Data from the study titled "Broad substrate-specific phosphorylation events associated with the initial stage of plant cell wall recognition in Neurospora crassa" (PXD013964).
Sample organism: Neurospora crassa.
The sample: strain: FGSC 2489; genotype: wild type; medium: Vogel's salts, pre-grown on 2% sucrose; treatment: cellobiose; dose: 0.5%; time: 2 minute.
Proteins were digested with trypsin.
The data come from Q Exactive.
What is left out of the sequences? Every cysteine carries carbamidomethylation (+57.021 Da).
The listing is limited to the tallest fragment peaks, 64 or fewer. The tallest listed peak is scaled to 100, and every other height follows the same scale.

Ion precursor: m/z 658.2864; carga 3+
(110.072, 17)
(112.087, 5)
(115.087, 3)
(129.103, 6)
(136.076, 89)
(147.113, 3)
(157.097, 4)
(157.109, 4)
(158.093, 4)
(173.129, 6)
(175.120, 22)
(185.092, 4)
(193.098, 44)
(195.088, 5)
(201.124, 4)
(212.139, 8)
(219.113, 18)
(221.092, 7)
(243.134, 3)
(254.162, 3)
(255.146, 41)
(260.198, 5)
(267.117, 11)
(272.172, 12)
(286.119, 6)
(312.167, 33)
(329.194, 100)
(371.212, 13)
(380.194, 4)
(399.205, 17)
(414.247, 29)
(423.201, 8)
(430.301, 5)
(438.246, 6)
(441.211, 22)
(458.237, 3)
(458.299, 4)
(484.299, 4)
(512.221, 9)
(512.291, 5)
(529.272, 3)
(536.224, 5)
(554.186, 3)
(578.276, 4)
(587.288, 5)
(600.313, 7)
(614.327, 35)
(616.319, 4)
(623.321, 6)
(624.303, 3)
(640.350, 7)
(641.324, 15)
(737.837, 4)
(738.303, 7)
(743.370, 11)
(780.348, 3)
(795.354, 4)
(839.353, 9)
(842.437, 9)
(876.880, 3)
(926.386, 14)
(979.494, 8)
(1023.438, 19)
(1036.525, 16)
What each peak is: 175.120 [y1] | 272.172 [y2] | 414.247 [y4] | 529.272 [y5] | 600.313 [y6] | 743.370 [y7] | 842.437 [y8] | 979.494 [y9] | 1036.525 [y10] | 587.288 [y11(2+)] | 737.837 [y14(2+)] | 795.354 [y15(2+)] | 876.880 [y16(2+)] | 221.092 [b2] | 157.109 [y1-18] | 158.093 [y1-17] | 254.162 [y2-18] | 255.146 [y2-17] | 193.098 [a2] | 195.088 [internal-HG] | 243.134 [internal-VE[Methyl]] | 380.194 [internal-HVE[Methyl]] | 110.072 [immonium H] | 112.087 [immonium R-17] | 136.076 [immonium Y]
Candidates: {"GYYDDDAHGHVE[Methyl]ADAAPR": "70%", "GYYDDDAHGHVEAD[Methyl]AAPR": "10%"}